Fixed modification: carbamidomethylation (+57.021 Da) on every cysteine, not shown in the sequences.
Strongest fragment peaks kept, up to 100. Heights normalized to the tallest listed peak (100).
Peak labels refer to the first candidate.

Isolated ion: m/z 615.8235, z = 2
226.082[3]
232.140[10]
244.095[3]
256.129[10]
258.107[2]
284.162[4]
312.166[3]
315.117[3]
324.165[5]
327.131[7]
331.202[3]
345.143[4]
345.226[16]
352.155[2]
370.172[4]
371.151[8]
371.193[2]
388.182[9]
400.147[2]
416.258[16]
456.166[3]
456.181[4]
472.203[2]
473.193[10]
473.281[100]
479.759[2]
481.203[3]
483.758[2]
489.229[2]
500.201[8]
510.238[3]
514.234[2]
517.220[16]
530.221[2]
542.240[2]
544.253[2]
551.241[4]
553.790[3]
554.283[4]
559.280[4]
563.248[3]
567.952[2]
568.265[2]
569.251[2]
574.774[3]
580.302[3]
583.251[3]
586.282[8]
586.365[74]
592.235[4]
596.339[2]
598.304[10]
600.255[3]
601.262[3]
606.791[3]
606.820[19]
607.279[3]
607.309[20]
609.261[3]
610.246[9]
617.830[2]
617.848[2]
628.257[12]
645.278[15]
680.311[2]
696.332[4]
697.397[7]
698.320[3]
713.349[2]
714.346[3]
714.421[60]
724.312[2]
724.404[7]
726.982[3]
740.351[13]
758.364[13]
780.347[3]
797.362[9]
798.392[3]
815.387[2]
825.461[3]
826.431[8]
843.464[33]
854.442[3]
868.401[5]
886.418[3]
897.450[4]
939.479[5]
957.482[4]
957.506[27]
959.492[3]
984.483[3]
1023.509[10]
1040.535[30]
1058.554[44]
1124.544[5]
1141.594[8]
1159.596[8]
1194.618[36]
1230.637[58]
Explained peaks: 232.140 (y(2) +GR), 345.226 (y(3) +L), 416.258 (y(4) +A), 473.281 (y(5) +G), 586.365 (y(6) +L), 714.421 (y(7) +Q), 843.464 (y(8) +E), 957.506 (y(9) +N), 1058.554 (y(10) +T), 1159.596 (y(11) +T), 580.302 (y(11)++), 388.182 (b(4)), 517.220 (b(5) +E), 645.278 (b(6) +Q), 758.364 (b(7) +L), 815.387 (b(8) +G), 886.418 (b(9) +A), 697.397 (y(7)-NH3), 825.461 (y(8)-H2O), 826.431 (y(8)-NH3), 1040.535 (y(10)-H2O), 1141.594 (y(11)-H2O), 256.129 (b(3)-H2O), 370.172 (b(4)-H2O), 371.151 (b(4)-NH3), 500.201 (b(5)-NH3), 628.257 (b(6)-NH3), 740.351 (b(7)-H2O), 868.401 (b(9)-H2O), 489.229 (a(5)), 606.820 (p-H2O++), 607.309 (p-NH3++), 1230.637 (p), 258.107 (int(EQ)), 371.193 (int(EQL)), 473.193 (int(TNEQ))
Hits: {"ATTNEQLGALGR": "high"}
Molecular formula: C50H87N17O19
Precursor mass error: -3.2 ppm
Matched intensity: 72%
Backbone bonds with an ion: 10 of 11
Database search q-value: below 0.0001
Protein: 2-C-methyl-D-erythritol 2,4-cyclodiphosphate synthase (ispF, B2URI3)
Residues: 137-148
Measured neutral mass: 1229.632 Da
Stretches of unproven order: G11-R12

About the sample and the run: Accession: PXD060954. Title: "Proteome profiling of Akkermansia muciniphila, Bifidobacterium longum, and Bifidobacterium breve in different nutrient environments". Source organism: Akkermansia muciniphila ATCC BAA-835. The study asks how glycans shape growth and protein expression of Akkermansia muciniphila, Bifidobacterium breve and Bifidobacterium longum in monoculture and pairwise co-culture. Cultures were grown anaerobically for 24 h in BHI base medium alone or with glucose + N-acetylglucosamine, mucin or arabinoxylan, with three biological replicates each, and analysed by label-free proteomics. Sample details: strain: ATCC BAA-835; treatment: monoculture; medium: BHI base medium; material: cell pellet; time: 24 h. The proteins underwent trypsin digestion. Run on timsTOF Pro.